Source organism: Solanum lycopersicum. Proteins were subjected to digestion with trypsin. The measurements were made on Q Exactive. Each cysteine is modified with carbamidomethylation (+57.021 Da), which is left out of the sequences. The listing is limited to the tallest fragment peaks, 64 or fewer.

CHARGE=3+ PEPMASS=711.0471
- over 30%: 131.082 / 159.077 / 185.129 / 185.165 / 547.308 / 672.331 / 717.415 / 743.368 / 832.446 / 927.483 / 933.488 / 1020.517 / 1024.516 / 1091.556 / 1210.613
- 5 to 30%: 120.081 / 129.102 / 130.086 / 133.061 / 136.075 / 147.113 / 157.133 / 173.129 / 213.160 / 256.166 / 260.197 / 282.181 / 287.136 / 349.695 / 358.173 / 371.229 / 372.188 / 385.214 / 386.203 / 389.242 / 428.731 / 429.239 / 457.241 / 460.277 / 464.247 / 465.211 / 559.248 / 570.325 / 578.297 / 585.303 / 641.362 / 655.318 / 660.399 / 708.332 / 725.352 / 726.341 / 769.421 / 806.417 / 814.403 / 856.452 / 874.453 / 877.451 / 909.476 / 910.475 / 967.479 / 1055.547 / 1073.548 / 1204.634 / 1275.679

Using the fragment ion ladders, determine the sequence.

The precursor, m/z 711.0471 with charge state 3+, has neutral mass 2130.119 Da.

y ions read from the C-terminal end; the starting point is water plus a proton (19.018):
y1 147.113: +128.095 = K
y2 260.197: +113.084 = L/I
y3 389.242: +129.045 = E
y4 460.277: +71.035 = A
y5 547.308: +87.031 = S
y6 660.399: +113.091 = L/I
y7 717.415: +57.016 = G
y8 832.446: +115.031 = D
y9 933.488: +101.042 = T
y10 1020.517: +87.029 = S
y11 1091.556: +71.039 = A
y12 1204.634: +113.078 = L/I
y13 1275.679: +71.045 = A
Gap from the last y ion to MH+: 855.45 = an unassigned stretch

The b series is read from the N-terminus and starts from a proton (1.007):
b2 159.077: +158.070 = a gap that fits A + S, or G + T (order open)
b3 287.136: +128.059 = Q
b4 358.173: +71.037 = A
b6 559.248: +201.075 = a gap that fits N + S (order open)
b7 672.331: +113.083 = L/I
b8 743.368: +71.037 = A
b9 856.452: +113.084 = L/I
b10 927.483: +71.031 = A

These steps get as far as <158.070>QA<201.075>LALALASTDGLSAELK, leaving the gaps open. Read L as L or I.

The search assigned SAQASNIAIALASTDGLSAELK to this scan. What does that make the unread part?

SA accounts for the 158.070 gap (calc. 158.069).
SN accounts for the 201.075 gap (calc. 201.075).
Calculated mass 2130.117 Da; observed 2130.119 Da.

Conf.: very high
Interpreted peaks: 129.102 = y1-H2O; 130.086 = y1-NH3; 131.082 = a2; 147.113 = y1; 157.133 = IA-CO internal; 159.077 = b2; 185.129 = IA internal; 256.166 = AIA internal; 260.197 = y2; 287.136 = b3; 358.173 = b4; 371.229 = y3-H2O; 386.203 = ASNI internal; 389.242 = y3; 460.277 = y4; 547.308 = y5; 559.248 = b6; 660.399 = y6; 672.331 = b7; 717.415 = y7; 725.352 = b8-H2O; 726.341 = b8-NH3; 743.368 = b8; 832.446 = y8; 856.452 = b9; 909.476 = b10-H2O; 927.483 = b10; 933.488 = y9; 1020.517 = y10; 1073.548 = y11-H2O; 1091.556 = y11; 1204.634 = y12; 1275.679 = y13